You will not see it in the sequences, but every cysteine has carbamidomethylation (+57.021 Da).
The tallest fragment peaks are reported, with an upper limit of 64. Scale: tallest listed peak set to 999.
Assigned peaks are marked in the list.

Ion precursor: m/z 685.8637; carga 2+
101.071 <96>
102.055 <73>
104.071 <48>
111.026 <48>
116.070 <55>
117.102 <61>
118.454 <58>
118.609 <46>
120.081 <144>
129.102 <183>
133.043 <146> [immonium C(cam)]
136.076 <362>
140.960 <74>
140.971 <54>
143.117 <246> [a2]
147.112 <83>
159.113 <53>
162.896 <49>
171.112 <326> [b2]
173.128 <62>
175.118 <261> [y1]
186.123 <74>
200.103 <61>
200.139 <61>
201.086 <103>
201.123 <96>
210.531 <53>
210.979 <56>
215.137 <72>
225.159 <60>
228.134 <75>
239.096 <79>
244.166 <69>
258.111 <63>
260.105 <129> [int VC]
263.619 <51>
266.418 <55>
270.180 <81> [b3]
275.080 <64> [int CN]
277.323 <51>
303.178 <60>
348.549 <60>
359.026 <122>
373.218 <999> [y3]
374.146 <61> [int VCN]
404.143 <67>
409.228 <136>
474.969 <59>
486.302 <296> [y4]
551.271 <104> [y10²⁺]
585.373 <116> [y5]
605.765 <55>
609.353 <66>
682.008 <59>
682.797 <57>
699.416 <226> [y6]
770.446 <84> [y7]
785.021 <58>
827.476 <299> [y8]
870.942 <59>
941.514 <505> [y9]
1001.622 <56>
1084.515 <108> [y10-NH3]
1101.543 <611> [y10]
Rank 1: GLVCNGANVLPTR 99%
Molecular formula: C57H99N19O18S; Calculated mass: 1369.7136 Da; Precursor error: -0.6 ppm; Bonds covered: 10 of 12; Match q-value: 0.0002; Order not fixed by the main ion series: G1-L2, P11-T12

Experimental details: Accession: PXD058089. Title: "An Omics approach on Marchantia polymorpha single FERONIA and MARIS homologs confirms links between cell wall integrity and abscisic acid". The sample was obtained from Marchantia polymorpha. Experimental condition: run type: fraction series; material: thallus with rhizoids; pooled conditions: Tak-1, Tak-2, Mpfer-1, Mpmri-1; extract: strong cation exchange fractionation; fraction: SCX fraction 6. enzyme=trypsin. Acquisition: HCD on Q Exactive Plus.